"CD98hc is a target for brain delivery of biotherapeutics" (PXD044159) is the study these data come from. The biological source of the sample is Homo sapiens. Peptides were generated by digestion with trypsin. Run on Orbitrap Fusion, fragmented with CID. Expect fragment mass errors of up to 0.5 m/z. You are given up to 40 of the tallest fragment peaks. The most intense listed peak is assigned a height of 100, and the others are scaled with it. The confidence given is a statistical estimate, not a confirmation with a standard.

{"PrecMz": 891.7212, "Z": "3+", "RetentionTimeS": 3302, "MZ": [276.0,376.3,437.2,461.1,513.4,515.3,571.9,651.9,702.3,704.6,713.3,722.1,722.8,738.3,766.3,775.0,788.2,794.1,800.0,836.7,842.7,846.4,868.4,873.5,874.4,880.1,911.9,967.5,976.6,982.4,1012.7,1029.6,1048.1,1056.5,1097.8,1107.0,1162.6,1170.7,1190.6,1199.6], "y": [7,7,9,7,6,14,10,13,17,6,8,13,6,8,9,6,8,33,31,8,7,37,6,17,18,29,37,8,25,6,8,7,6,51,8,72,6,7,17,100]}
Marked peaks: 376.3 (y1), 513.4 (y2), 713.3 (y4), 873.5 (y5), 437.2 (y5 2+), 1029.6 (y7), 515.3 (y7 2+), 651.9 (y9 2+), 702.3 (y10 2+), 846.4 (y12 2+), 911.9 (y13 2+), 976.6 (y14 2+), 1056.5 (y15 2+), 704.6 (y15 3+), 1107.0 (y16 2+), 738.3 (y16 3+), 1170.7 (y17 2+), 1199.6 (y18 2+), 800.0 (y18 3+), 276.0 (b2), 461.1 (b4), 722.1 (b6), 982.4 (b8), 967.5 (y14-H2O 2+), 1097.8 (y16-H2O 2+), 1190.6 (y18-H2O 2+), 571.9 (y8 2+ or b9 2+), 766.3 (b12 2+ or y11 2+)
Sequence: FQGQTC[Carbamidomethyl]EMC[Carbamidomethyl]QTC[Carbamidomethyl]LGVC[Carbamidomethyl]AEHK[TMT6plex]
ID confidence: 99%
Other candidates: nothing close
Chemical formula: C105[13C]4H174N31[15N]O36S5
Monoisotopic mass: 2672.1477 Da
Precursor mass error: -2.2 ppm
Matched intensity: 80%
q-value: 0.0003
Protein match: Integrin beta-1 (ITGB1, P05556)
Protein positions: 625-644
Protein's organism: Homo sapiens
Precursor neutral mass: 2672.142 Da
Residues whose order the peaks leave open: F1-Q2, C9-Q10, C12-L13, G14-V15, A17-E18